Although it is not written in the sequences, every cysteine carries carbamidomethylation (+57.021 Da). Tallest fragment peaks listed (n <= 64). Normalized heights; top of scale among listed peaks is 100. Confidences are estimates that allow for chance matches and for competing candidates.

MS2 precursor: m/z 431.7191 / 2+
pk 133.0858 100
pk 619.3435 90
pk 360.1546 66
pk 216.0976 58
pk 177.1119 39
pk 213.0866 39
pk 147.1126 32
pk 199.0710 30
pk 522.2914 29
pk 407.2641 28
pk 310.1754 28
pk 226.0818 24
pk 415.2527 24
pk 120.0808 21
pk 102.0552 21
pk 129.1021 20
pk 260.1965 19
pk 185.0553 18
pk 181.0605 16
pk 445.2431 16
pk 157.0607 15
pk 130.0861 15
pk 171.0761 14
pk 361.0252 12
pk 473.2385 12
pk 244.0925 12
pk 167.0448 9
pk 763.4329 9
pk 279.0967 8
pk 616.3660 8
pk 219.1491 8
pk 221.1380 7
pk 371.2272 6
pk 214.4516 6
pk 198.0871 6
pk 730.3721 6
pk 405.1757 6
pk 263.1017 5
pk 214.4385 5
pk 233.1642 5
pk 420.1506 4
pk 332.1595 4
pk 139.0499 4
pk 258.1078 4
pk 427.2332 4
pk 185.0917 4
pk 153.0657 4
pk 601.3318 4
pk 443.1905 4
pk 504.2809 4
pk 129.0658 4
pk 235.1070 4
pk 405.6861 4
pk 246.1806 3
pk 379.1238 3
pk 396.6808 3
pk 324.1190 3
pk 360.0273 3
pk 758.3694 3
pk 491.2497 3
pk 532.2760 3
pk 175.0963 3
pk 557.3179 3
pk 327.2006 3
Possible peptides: {"NEPDFLK": "98%"}
Modifications: none | Molecular formula: C39H59N9O13 | Monoisotopic mass: 861.4232 Da | Precursor mass error: +0.5 ppm | Share of listed intensity explained: 50% | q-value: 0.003 | From protein: Sec translocon accessory complex subunit YajC (yajC, B9L683)
Fragment annotation: 147.1126 y1 | 260.1965 y2 | 407.2641 y3 | 522.2914 y4 | 619.3435 y5 | 310.1754 y5(2+) | 244.0925 b2 | 129.1021 y1-H2O | 130.0861 y1-NH3 | 504.2809 y4-H2O | 601.3318 y5-H2O | 730.3721 y6-H2O | 226.0818 b2-H2O | 324.1190 b3-NH3 | 216.0976 a2 | 360.1546 int(PDF) | 473.2385 int(PDFL) | 102.0552 E immonium | 120.0808 F immonium

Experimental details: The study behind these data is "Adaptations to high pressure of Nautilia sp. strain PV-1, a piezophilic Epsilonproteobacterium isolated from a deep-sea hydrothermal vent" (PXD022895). Material from Nautilia sp. PV-1 was analysed. Conditions of this sample: strain: PV-1; material: cells; genome: NZ_CP026530. Protease for the digest: trypsin. The data come from Q Exactive HF.